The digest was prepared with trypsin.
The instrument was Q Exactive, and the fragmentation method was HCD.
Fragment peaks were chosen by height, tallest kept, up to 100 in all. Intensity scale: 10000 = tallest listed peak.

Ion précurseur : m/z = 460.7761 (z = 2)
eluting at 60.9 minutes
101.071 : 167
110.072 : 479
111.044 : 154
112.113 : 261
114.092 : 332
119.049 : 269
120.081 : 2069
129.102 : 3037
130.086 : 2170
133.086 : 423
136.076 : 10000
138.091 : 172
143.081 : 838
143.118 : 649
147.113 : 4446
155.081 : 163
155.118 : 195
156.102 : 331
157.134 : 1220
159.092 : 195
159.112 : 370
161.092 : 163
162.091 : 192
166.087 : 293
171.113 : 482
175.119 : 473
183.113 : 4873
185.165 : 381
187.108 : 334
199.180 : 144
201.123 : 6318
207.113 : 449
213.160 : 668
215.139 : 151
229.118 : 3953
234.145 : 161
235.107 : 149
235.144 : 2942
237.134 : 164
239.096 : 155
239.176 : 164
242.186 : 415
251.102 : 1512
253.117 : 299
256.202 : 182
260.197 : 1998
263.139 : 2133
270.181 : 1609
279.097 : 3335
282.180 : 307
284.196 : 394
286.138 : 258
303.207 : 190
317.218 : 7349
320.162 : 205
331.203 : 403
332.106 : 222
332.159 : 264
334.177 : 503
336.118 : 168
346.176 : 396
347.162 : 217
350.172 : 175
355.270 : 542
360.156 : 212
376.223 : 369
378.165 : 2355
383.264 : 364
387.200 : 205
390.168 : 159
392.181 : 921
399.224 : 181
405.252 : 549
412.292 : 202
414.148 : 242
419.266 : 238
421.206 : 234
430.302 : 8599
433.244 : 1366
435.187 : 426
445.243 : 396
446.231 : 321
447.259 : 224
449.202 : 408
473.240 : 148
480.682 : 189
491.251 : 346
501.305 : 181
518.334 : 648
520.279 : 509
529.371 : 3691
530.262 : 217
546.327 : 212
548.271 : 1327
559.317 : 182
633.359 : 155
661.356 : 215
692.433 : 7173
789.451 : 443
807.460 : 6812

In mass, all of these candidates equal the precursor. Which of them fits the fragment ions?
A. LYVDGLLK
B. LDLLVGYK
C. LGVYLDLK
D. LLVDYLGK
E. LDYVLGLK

E.

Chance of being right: 99%
Peak labels:
m/z 136.076: imm(Y)
m/z 430.302: y4
m/z 317.218: y3
m/z 692.433: y6
m/z 807.460: y7
m/z 201.123: a2
m/z 147.113: y1
m/z 229.118: b2
m/z 529.371: y5
m/z 279.097: int DY
m/z 129.102: y1-H2O
m/z 235.144: int YV-CO
m/z 378.165: int DYV
m/z 130.086: y1-NH3
m/z 263.139: int YV
m/z 260.197: y2
m/z 270.181: int VLG
m/z 251.102: int DY-CO
m/z 433.244: int YVLG
m/z 392.181: b3
m/z 213.160: int VL
m/z 143.118: int LG-CO
m/z 171.113: int LG
m/z 789.451: y7-H2O
m/z 242.186: y2-H2O
m/z 284.196: int LGL
m/z 185.165: int VL-CO
m/z 376.223: int YVL
m/z 383.264: int VLGL
m/z 491.251: b4
m/z 661.356: b6
m/z 412.292: y4-H2O
m/z 633.359: a6
m/z 473.240: b4-H2O